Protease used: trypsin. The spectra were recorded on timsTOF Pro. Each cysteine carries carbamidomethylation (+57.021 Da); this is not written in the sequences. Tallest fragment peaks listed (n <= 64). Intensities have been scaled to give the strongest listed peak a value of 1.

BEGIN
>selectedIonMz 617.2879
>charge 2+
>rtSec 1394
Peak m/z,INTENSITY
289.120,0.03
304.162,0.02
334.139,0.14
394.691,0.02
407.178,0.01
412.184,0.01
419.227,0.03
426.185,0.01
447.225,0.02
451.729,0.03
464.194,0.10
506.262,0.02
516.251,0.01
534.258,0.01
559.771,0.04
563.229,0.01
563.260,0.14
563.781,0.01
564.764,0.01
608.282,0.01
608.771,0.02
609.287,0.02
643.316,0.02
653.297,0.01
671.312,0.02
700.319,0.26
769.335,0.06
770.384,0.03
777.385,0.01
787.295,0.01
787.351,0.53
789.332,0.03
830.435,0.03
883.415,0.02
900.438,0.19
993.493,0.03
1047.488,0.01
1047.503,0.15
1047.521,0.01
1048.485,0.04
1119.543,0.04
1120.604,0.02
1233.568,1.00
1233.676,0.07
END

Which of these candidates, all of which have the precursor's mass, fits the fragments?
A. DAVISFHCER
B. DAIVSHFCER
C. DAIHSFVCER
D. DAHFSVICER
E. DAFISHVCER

E; DAFISHVCER. Matches among the b and y ions: 5 for A, 5 for B, 7 for C, 5 for D and 13 for E.

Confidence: 99%
Assigned peaks:
m/z 1233.568: precursor
m/z 787.351: y6
m/z 700.319: y5
m/z 900.438: y7
m/z 1047.503: y8
m/z 563.260: y4
m/z 334.139: b3
m/z 464.194: y3
m/z 769.335: y6-H2O
m/z 559.771: y9++
m/z 770.384: b7
m/z 419.227: a4
m/z 608.771: precursor-NH3++
m/z 506.262: a5
m/z 447.225: b4
m/z 304.162: y2
m/z 643.316: a6
m/z 671.312: b6
m/z 883.415: y7-NH3
m/z 534.258: b5
m/z 516.251: b5-H2O
m/z 608.282: precursor-H2O++
m/z 653.297: b6-H2O